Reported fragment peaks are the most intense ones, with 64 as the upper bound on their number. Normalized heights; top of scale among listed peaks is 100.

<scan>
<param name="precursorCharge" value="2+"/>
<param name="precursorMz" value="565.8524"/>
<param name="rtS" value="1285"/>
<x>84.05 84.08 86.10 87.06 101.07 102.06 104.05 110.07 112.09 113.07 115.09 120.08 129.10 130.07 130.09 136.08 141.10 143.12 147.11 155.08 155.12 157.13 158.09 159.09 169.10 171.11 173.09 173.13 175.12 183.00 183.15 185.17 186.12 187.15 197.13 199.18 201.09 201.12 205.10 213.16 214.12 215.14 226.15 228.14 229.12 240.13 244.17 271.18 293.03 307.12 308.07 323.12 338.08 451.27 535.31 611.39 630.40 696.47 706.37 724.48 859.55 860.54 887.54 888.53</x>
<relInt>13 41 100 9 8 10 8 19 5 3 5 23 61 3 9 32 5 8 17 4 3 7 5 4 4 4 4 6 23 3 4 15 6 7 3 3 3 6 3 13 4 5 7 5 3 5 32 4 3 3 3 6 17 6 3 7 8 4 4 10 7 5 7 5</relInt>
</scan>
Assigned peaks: 147.11 = y1; 244.17 = y2; 611.39 = b5; 724.48 = b6; 887.54 = b7; 129.10 = y1-H2O; 130.09 = y1-NH3; 226.15 = y2-H2O; 859.55 = a7; 84.05 = immonium E-H2O; 84.08 = immonium K-NH3; 86.10 = immonium L/I; 102.06 = immonium E; 112.09 = immonium R-NH3; 136.08 = immonium Y
Rank 1: RIEIVLYPK
Reliability: confident, 98%
Modified residues: none; Elemental formula: C54H91N13O13; Monoisotopic mass: 1129.6859 Da; Precursor mass error: +3.8 ppm; Share of listed intensity explained: 53%; Bonds covered: 4 of 8; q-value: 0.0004; Order taken from the database: R1-V5

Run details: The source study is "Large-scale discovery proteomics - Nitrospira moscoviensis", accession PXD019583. Organism: Nitrospira moscoviensis. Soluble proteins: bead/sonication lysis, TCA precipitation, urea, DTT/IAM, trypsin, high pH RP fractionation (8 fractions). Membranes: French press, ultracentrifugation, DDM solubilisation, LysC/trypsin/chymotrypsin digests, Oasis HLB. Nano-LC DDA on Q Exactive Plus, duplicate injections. Experimental condition: strain: M-1; genome: NZ_CP011801.1; material: cells; medium: NOB mineral salts medium with nitrite; setting: membrane bioreactor, steady state; extract: membrane protein fraction (DDM solubilised). The proteins underwent trypsin digestion.